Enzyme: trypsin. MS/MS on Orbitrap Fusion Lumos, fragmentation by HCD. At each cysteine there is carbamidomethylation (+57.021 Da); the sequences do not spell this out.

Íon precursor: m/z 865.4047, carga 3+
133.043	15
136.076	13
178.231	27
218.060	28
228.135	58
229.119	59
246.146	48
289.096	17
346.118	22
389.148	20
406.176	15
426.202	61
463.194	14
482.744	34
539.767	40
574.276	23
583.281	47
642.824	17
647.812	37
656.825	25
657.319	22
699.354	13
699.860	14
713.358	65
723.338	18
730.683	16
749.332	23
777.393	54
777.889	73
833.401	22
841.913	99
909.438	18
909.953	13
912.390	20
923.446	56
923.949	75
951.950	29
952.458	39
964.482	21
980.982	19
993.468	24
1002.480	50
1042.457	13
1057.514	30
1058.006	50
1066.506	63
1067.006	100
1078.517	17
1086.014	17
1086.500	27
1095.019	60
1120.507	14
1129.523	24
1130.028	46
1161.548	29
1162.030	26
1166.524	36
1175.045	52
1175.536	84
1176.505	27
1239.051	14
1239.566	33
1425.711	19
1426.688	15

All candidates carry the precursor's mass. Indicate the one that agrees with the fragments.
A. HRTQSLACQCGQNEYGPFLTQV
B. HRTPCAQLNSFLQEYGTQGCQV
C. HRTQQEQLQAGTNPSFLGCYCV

Select B (HRTPCAQLNSFLQEYGTQGCQV).

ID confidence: 0.99
Labelled peaks: 133.043 imm C(cam), 136.076 imm Y, 218.060 internal GC, 228.135 y2-H2O, 229.119 y2-NH3, 246.146 y2, 289.096 internal CQ, 346.118 internal QGC, 389.148 y3-NH3, 406.176 y3, 426.202 b7(2+), 463.194 y4, 482.744 b8(2+), 539.767 b9(2+), 574.276 b10-H2O(2+), 583.281 b10(2+), 647.812 b11-H2O(2+), 656.825 b11(2+), 713.358 b12(2+), 723.338 b6, 749.332 y7, 777.393 b13(2+), 777.889 b13(2+) 13C, 833.401 b14-NH3(2+), 841.913 b14(2+), 912.390 y8, 923.446 b15(2+), 923.949 b15(2+) 13C, 951.950 b16(2+), 952.458 b16(2+) 13C, 964.482 b8, 993.468 b17-H2O(2+), 1002.480 b17(2+), 1057.514 b18-H2O(2+), 1058.006 b18-NH3(2+), 1066.506 b18(2+), 1067.006 b18(2+) 13C, 1078.517 b9, 1086.014 b19-H2O(2+), 1086.500 b19-NH3(2+), 1095.019 b19(2+), 1166.524 b20-NH3(2+), 1175.045 b20(2+), 1239.051 b21(2+), 1425.711 b12